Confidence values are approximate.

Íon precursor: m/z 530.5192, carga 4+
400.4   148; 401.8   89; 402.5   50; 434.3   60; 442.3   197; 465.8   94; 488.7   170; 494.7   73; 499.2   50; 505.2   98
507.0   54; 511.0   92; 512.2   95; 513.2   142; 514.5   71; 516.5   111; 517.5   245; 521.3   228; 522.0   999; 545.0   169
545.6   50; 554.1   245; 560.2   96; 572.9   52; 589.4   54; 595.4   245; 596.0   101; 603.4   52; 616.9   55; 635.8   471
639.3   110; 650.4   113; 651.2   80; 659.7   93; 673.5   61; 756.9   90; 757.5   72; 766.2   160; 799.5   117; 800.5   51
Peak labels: b7++ (401.8), y4+ (442.3), b8++ (465.8), b9++ (516.5), y9++ (545.0), b10++ (572.9), y5+ (589.4), y10++ (595.4), b6+ (639.3), y11++ (659.7), b13++ (766.2)
Leading candidate: DHGLTDYQTIRETFGLPR [99%]
Mods: none
Elemental formula: C93H143N27O30
Matched intensity: 25%
Cleavages seen: 7 of 17
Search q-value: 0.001
Observed mass: 2118.048 Da

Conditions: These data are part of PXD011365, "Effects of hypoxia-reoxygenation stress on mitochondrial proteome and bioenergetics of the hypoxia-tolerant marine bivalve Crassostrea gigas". The sample material stems from Magallana gigas. Recorded for this sample: material: gill mitochondria. Digested with trypsin. Fragmented by CID. Low-resolution MS/MS; allow 0.5 m/z on fragment masses.